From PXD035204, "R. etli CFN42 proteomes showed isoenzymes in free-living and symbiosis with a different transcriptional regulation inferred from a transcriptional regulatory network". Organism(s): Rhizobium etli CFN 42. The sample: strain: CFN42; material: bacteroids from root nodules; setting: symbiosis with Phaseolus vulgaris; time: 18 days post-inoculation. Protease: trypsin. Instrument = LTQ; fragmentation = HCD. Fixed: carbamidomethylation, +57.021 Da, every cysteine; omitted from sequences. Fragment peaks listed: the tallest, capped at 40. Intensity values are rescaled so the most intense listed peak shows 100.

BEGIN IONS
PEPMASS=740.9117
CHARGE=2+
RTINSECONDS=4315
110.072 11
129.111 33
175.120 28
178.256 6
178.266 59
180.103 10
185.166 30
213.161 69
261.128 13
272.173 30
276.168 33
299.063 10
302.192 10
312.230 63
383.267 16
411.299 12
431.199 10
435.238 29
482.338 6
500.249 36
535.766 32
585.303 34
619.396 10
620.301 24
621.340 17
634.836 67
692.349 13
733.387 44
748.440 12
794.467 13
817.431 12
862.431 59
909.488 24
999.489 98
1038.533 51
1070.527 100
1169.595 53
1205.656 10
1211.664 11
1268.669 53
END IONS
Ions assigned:
110.072: immonium H
175.120: y1
185.166: a2
213.161: b2
276.168: y2
312.230: b3
411.299: b4
482.338: b5
500.249: y8^2
535.766: y9^2
585.303: y10^2
619.396: b6
620.301: y5
634.836: y11^2
733.387: y6
748.440: b7
862.431: y7
999.489: y8
1070.527: y9
1169.595: y10
1205.656: b11
1268.669: y11
Candidate: LVVVAHELTNETR
Match confidence: confident
Next best: nothing close
Mods: none
Formula: C64H109N19O21
Monoisotopic mass: 1479.8045 Da
Precursor mass error: +2.9 ppm
Intensity explained: 71%
Cleavages seen: 9 of 12
Protein match: Probable transcriptional regulator protein, LacI family (RHE_CH01213, Q2KAW8)
Protein positions: 264-276
Precursor neutral mass: 1479.809 Da
Residues the ladder does not order: L1-V2, T9-E11